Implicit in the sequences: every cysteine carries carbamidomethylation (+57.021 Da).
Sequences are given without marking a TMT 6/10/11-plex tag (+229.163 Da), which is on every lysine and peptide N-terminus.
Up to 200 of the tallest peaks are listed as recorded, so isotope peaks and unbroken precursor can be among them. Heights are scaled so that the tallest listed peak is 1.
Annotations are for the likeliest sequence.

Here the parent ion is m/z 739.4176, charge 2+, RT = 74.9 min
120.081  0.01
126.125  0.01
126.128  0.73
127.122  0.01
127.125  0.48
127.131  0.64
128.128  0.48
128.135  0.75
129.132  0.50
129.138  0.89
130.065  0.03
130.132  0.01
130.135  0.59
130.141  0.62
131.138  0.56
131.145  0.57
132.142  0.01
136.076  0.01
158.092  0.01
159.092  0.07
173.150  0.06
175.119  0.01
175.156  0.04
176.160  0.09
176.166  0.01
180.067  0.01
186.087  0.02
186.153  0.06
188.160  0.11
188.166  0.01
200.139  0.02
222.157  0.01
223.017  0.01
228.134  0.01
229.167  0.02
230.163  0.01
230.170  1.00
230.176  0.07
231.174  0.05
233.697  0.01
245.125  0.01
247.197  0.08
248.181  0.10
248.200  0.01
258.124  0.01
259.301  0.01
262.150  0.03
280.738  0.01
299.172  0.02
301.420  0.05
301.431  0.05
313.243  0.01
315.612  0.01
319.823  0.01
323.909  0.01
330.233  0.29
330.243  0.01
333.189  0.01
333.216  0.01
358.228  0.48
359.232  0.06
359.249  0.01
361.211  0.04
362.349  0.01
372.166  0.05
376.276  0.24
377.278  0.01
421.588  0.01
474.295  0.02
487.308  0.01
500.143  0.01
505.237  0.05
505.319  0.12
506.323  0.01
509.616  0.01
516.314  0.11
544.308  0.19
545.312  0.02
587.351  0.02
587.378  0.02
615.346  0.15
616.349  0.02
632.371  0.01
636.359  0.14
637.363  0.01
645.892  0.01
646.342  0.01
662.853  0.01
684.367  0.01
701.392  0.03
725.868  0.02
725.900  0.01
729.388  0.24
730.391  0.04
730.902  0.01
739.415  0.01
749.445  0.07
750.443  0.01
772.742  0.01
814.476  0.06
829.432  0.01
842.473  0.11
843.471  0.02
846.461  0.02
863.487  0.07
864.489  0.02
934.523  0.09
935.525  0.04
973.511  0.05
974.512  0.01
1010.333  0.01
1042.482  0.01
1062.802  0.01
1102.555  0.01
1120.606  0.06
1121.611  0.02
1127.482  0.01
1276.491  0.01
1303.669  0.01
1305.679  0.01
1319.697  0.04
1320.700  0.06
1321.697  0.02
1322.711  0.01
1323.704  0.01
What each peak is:
y1 376.276
y2 505.319
y3 636.359
y4 749.445
y5 863.487
y6 934.523
y7 1120.606
b1 358.228
b2 544.308
b3 615.346
b4 729.388
b5 842.473
b6 973.511
b7 1102.555
y1-NH3 359.249
y2-H2O 487.308
y5-NH3 846.461
a1 330.233
a2 516.314
a3 587.351
a4 701.392
a5 814.476
parent-NH3^2 730.902
parent^2 739.415
internal AN-CO 158.092
internal AN 186.087
internal NL-CO 200.139
internal NL 228.134
internal WA 258.124
internal ANL 299.172
internal WAN 372.166
imm W 159.092
cleaved tag 230.170
reporter 126.125
reporter 126.128
reporter 127.122
reporter 127.125
reporter 127.131
reporter 128.128
reporter 128.135
reporter 129.132
reporter 129.138
reporter 130.132
reporter 130.135
reporter 130.141
reporter 131.138
reporter 131.145
reporter iso1 132.142
cleaved tag iso1 231.174
b1 iso1 359.232
y1 iso1 377.278
y2 iso1 506.323
b2 iso1 545.312
b3 iso1 616.349
y3 iso1 637.363
b4 iso1 730.391
y4 iso1 750.443
b5 iso1 843.471
y5 iso1 864.489
y6 iso1 935.525
b6 iso1 974.512
y7 iso1 1121.611
Proposed peptide: QWANLMEK
Match confidence: 99%
Chemical formula: C61[13C]8H110N14[15N]2O17S; Matched intensity: 88%; Cleavages seen: 7 of 7; Source protein: Apolipoprotein E (Apoe, P08226); Protein positions: 285-292; Taxon: Mus musculus; Observed mass: 1476.821 Da; Residues whose order the peaks leave open: none

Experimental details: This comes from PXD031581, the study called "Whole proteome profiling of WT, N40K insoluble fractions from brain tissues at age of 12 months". Taxonomy: Mus musculus. Conditions of this sample: run type: fraction series; material: hippocampus; time: 12 months of age; extract: RIPA-insoluble fraction (8 M urea, 2% SDS); tmt mix: wild type and N40K transgenic; fraction: 25. Cleavage enzyme: trypsin. The measurements used Q Exactive HF as the mass spectrometer and HCD for fragmentation.